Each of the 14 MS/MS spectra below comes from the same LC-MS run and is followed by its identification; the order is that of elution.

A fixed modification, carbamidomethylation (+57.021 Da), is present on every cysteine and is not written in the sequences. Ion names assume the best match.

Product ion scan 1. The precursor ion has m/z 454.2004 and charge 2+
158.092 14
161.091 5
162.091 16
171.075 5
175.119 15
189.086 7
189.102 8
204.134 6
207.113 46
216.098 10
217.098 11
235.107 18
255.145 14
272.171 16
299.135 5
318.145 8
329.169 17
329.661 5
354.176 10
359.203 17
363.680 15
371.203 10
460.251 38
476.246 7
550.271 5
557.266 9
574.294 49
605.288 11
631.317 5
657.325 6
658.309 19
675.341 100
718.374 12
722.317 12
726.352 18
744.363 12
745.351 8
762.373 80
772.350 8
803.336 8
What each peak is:
175.119,y1
550.271,y4
722.317,y6
158.092,a2
Call: NAGDM(ox)LDR
Conf.: highly likely
Modifications: oxidation on M5
Intensity explained: 7%

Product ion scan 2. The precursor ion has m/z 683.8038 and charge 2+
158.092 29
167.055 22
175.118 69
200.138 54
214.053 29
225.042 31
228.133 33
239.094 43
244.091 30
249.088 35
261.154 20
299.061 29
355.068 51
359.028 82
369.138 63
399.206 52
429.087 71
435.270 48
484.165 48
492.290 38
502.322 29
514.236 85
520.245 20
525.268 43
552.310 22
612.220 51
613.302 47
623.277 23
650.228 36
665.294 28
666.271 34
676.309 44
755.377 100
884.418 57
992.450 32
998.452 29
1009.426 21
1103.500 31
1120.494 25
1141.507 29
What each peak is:
175.118,y1
399.206,y3
514.236,y4
613.302,y5
755.377,y7
998.452,y9
369.138,b3
484.165,b4
612.220,b5
158.092,y1-NH3
Call: (pyro)-QEQDQAAVDSHR
Conf.: almost certain
Modifications: cyclisation to pyroglutamate on the N-terminus
Intensity explained: 34%

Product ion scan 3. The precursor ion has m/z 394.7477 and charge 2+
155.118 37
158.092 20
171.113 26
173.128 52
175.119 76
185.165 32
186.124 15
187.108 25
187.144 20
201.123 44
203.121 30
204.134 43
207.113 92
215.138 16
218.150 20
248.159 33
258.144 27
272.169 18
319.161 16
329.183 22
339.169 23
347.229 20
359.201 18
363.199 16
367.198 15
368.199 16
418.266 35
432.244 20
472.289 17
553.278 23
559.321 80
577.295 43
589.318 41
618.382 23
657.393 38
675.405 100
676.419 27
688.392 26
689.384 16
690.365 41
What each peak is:
248.159,y2
347.229,y3
418.266,y4
618.382,y6
675.405,y7
171.113,b2
201.123,y4-NH3++
657.393,y7-H2O
258.144,int. GTV
329.183,int. GTVA
Call: IGTVAVTK
Conf.: almost certain
Modifications: none
Intensity explained: 28%

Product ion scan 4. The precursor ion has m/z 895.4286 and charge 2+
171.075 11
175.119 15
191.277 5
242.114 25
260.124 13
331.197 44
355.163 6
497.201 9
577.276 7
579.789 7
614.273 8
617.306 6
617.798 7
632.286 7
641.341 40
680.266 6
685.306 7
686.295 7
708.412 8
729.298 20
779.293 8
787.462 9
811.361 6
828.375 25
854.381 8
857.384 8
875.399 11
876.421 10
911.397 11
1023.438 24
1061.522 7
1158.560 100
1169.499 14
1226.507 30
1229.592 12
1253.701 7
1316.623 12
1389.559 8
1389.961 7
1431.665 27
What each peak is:
331.197,y3
876.421,y8
1061.522,y10
1158.560,y11
579.789,y11++
1229.592,y12
1316.623,y13
1431.665,y14
260.124,b3
632.286,b7
171.075,b2-H2O
242.114,b3-H2O
614.273,b7-H2O
Call: STAVDSAPGQSTEEVPSK
Conf.: highly likely
Modifications: none
Intensity explained: 47%

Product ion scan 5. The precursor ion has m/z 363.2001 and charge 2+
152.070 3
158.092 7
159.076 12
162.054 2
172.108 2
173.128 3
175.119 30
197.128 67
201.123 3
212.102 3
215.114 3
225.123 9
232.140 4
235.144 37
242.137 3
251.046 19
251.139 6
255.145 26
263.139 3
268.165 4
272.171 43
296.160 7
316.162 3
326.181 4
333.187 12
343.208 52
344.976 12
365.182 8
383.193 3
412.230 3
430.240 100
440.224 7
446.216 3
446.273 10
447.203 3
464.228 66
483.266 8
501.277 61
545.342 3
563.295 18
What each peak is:
175.119,y1
272.171,y2
343.208,y3
430.240,y4
501.277,y5
251.139,y5++
225.123,b2
296.160,b3
383.193,b4
158.092,y1-NH3
255.145,y2-NH3
326.181,y3-NH3
412.230,y4-H2O
483.266,y5-H2O
242.137,y5-H2O++
365.182,b4-H2O
197.128,a2
268.165,a3
159.076,int. AS
Call: (pyro)-QIASAPR
Conf.: almost certain
Modifications: cyclisation to pyroglutamate on the N-terminus
Intensity explained: 67%

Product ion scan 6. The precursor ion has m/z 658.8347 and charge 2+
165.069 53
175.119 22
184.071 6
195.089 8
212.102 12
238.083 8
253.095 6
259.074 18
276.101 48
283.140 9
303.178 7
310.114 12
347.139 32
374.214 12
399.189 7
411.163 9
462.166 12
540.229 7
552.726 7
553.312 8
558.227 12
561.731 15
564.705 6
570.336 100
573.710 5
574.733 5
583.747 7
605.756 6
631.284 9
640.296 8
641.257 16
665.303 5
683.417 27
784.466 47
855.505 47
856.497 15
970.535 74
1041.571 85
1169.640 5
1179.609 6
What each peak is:
175.119,y1
303.178,y2
374.214,y3
570.336,y5
683.417,y6
784.466,y7
855.505,y8
970.535,y9
1041.571,y10
276.101,b2
347.139,b3
462.166,b4
553.312,y5-NH3
212.102,b2-CH4SO
259.074,b2-NH3
283.140,b3-CH4SO
Call: M(ox)QADATLPVAQR
Conf.: almost certain
Modifications: oxidation on M1
Intensity explained: 70%

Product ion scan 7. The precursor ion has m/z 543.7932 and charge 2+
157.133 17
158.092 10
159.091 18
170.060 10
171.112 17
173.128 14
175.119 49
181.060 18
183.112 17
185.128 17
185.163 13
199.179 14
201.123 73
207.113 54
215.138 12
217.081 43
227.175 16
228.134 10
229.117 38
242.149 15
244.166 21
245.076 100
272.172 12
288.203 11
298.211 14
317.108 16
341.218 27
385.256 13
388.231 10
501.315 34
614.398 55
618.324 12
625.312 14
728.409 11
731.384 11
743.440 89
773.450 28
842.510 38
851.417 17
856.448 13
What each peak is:
175.119,y1
388.231,y3
501.315,y4
614.398,y5
743.440,y6
842.510,y7
245.076,b2
158.092,y1-NH3
217.081,a2
199.179,int. IL-CO
201.123,int. EV-CO
227.175,int. IL
228.134,int. LN
229.117,int. EV
341.218,int. ILN
Call: DEVEILNVR
Conf.: almost certain
Modifications: none
Intensity explained: 59%

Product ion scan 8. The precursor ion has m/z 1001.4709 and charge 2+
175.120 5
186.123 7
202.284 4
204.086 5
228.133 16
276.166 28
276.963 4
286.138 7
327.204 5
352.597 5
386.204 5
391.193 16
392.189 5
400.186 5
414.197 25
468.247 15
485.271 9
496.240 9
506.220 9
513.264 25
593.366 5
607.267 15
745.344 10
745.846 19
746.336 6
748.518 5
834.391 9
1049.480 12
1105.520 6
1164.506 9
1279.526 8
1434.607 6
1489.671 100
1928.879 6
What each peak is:
175.120,y1
276.166,y2
391.193,y3
506.220,y4
607.267,y5
834.391,y7
1049.480,y9
1164.506,y10
1279.526,y11
1489.671,y13
745.344,y13++
414.197,b4
513.264,b5
496.240,b5-NH3
386.204,a4
485.271,a5
228.133,int. LN
327.204,int. LNV
Call: ADLNVPLDDSQNITDDTR
Conf.: almost certain
Modifications: none
Intensity explained: 74%

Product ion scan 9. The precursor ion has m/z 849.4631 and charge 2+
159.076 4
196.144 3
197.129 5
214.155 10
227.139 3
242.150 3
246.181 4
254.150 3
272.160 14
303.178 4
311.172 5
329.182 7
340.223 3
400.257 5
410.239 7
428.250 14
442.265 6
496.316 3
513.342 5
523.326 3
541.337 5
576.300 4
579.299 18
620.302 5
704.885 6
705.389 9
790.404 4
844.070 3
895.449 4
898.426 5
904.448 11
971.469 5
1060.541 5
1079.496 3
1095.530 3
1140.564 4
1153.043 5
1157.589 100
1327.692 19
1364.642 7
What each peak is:
303.178,y2
620.302,y5
790.404,y7
904.448,y8
1060.541,y10
1157.589,y11
579.299,y11++
1327.692,y13
159.076,b2
272.160,b3
428.250,b5
541.337,b6
1140.564,y11-NH3
704.885,y14-H2O++
254.150,b3-H2O
410.239,b5-H2O
523.326,b6-H2O
400.257,a5
513.342,a6
705.389,y14-H2O++ M+1
Call: SALVGLPGVNGLSTEQR
Conf.: almost certain
Modifications: none
Intensity explained: 73%

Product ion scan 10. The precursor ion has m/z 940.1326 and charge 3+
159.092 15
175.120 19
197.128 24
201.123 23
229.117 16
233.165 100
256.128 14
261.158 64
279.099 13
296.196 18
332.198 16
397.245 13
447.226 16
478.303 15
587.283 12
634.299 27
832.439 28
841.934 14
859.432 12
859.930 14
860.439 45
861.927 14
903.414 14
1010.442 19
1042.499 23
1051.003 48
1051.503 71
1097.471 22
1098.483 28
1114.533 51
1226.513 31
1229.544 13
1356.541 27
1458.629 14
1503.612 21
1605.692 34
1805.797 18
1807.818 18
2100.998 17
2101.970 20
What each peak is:
1114.533,y9
1229.544,y10
1458.629,y12
1605.692,y13
1805.797,y15
903.414,y15++
2100.998,y18
1051.003,y18++
261.158,b2
332.198,b3
447.226,b4
1042.499,y18-NH3++
587.283,b6-H2O
233.165,a2
197.128,int. PV
201.123,int. SI
296.196,int. PVV
397.245,int. SIPV
1051.503,y18++ M+1
Call: FIADASIPVVTVFDNDPNNHEYVNK
Conf.: highly likely
Modifications: none
Intensity explained: 58%

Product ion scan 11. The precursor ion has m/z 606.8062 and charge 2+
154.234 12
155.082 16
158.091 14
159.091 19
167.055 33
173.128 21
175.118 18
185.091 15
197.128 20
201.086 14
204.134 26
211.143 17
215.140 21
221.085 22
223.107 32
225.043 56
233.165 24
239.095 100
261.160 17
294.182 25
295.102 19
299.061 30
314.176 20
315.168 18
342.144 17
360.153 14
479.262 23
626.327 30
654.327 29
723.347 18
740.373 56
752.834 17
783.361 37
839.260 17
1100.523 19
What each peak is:
204.134,y2
479.262,y4
626.327,y5
740.373,y6
360.153,b3
315.168,y3-NH3
723.347,y6-NH3
342.144,b3-H2O
185.091,a2
Call: (pyro)-QTFINFFQGK
Conf.: almost certain
Modifications: cyclisation to pyroglutamate on the N-terminus
Intensity explained: 24%

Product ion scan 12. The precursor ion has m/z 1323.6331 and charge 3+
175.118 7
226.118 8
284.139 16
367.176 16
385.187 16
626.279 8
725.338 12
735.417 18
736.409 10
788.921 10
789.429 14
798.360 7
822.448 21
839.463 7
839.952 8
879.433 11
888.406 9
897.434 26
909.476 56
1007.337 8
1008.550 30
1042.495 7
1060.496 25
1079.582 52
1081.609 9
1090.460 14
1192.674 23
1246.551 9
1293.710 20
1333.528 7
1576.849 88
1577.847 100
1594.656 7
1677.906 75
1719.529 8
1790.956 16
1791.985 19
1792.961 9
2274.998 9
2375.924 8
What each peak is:
175.118,y1
735.417,y6
822.448,y7
909.476,y8
1008.550,y9
1079.582,y10
1192.674,y11
1293.710,y12
1576.849,y14
788.921,y14++
1677.906,y15
839.463,y15++
1790.956,y16
798.360,b9
897.434,b10
1060.496,b11
1246.551,b13
879.433,b10-H2O
1042.495,b11-H2O
2274.998,b22-NH3
226.118,int. PAG
284.139,int. PW
367.176,int. TPW-H2O
385.187,int. TPW
789.429,y14++ M+1
1577.847,y14 M+1
Call: ATPAGGVEDVYGEDCATEDQLITPWTIAVSSGYNLLR
Conf.: highly likely
Modifications: only the fixed ones
Intensity explained: 84%

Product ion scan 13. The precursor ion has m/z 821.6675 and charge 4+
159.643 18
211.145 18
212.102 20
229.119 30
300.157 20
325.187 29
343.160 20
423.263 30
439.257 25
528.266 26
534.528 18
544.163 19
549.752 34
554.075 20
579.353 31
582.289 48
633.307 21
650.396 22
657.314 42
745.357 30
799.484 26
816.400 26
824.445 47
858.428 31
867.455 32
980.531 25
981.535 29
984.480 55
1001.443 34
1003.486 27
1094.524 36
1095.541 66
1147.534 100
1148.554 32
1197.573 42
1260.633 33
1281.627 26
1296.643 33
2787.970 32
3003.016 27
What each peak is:
423.263,y3
579.353,y5
650.396,y6
824.445,y8
984.480,y9
1147.534,y10
1260.633,y11
300.157,b3
528.266,b5
657.314,b6
867.455,b8
980.531,b9
1095.541,b10
211.145,int. PI
212.102,int. PN
229.119,int. VE
325.187,int. LPN
439.257,int. VEPI
582.289,int. PNLEQ
745.357,int. PNLEQY
981.535,b9 M+1
Call: EAVEVEPILDALPNLEQYIYCSSAGVYLK
Conf.: highly likely
Modifications: only the fixed ones
Intensity explained: 59%

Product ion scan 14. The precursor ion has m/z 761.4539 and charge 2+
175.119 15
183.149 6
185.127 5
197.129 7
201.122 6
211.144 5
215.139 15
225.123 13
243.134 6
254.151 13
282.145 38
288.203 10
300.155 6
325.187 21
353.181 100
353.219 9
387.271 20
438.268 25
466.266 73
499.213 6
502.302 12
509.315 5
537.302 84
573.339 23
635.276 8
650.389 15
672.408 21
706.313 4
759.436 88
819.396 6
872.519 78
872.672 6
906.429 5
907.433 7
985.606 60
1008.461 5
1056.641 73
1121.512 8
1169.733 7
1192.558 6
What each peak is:
175.119,y1
288.203,y2
387.271,y3
502.302,y4
573.339,y5
672.408,y6
759.436,y7
872.519,y8
985.606,y9
1056.641,y10
1169.733,y11
282.145,b3
353.181,b4
466.266,b5
537.302,b6
650.389,b7
254.151,a3
325.187,a4
438.268,a5
185.127,int. IA
201.122,int. LS
Call: (pyro)-QGIALALLSVADVLR
Conf.: almost certain
Modifications: cyclisation to pyroglutamate on the N-terminus
Intensity explained: 86%

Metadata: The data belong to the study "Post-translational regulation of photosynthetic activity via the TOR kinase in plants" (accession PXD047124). Taxon: Nicotiana benthamiana. Agroinfiltrated leaves; biotin-labelled proteins enriched on streptavidin beads, or GFP-fusions immunoprecipitated with anti-GFP nanobody beads; on-bead or S-trap trypsin digestion; C18 nanoLC, Q Exactive Plus positive mode, top-10 DDA. The sample: material: leaf; treatment: biotin labelling; time: 30 min; extract: streptavidin enrichment of biotinylated proteins. The proteins had been digested by trypsin. Method used for fragmentation: HCD.